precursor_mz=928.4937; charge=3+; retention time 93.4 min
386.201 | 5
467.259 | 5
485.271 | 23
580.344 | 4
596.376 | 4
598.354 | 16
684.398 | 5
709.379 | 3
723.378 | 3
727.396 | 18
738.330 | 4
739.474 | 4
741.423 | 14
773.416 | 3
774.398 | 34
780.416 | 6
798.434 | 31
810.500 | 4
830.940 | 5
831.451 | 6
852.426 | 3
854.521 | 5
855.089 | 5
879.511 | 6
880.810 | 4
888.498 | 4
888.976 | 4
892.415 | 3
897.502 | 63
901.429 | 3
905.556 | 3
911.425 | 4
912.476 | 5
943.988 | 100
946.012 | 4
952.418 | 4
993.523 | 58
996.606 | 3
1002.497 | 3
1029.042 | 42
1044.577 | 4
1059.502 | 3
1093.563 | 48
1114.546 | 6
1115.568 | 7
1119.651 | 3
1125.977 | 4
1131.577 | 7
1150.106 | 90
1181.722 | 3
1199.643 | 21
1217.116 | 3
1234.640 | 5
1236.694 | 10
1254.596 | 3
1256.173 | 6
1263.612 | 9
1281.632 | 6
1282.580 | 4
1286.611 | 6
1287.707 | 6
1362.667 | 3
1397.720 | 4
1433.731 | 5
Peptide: GSQLVIEAVPEIPELKEEVFNSVEK (confidence 90%)
Modified residues: none; Precursor error: -1.7 ppm; Residues the ladder does not order: G1-Q3, P10-E11, P13-K25
Fragment ions:
386.201 → b4
467.259 → b5-H2O
485.271 → b5
580.344 → b6-H2O
598.354 → b6
709.379 → b7-H2O
727.396 → b7
774.398 → y13(2+)
780.416 → b8-H2O
798.434 → b8
830.940 → y14(2+)
897.502 → b9
943.988 → y16(2+)
993.523 → y17(2+)
1029.042 → y18(2+)
1093.563 → y19(2+)
1150.106 → y20(2+)
1199.643 → y21(2+)
1256.173 → y22(2+)

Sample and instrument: Proteolytic enzyme: trypsin. Instrument: LTQ Orbitrap Velos; fragmentation: CID.